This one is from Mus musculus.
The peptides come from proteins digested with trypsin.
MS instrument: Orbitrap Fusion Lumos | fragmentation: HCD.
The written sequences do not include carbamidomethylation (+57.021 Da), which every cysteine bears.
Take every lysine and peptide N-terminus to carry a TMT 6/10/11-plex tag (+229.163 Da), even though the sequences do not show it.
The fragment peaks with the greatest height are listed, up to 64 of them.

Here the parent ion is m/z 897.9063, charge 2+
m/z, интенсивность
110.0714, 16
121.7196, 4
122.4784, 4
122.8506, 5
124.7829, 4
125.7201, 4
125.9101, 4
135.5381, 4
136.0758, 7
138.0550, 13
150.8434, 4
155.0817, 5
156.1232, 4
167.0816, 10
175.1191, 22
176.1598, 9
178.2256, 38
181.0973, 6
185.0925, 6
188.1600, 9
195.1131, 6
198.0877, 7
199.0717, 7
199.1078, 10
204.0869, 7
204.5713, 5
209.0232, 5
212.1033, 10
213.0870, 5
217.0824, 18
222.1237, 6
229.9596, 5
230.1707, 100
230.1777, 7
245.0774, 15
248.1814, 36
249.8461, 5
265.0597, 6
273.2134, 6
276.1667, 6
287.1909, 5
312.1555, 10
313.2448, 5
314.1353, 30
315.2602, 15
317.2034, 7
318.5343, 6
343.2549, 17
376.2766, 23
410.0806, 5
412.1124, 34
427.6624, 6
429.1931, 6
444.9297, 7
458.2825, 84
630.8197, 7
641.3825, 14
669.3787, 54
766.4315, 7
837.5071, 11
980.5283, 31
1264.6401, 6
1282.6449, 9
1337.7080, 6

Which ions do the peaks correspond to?
y2-H3PO4+	217.0824
intact tag	230.1707
int(PVD)	312.1555
y3-H3PO4+	314.1353
a1+	315.2602
b1+	343.2549
y3+	412.1124
b2+	458.2825
a4+	641.3825
b4+	669.3787
b5+	766.4315
b7+	980.5283
b10-H2O+	1264.6401
b10+	1282.6449

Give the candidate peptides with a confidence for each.
IDPNPVDSQSTPS(+79.97)E (very strong)

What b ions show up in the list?
b1, b2, b4, b5, b7 and b10.

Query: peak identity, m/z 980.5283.
m/z 980.5283: b7+, the first 7 residues (IDPNPVD), charge 1+.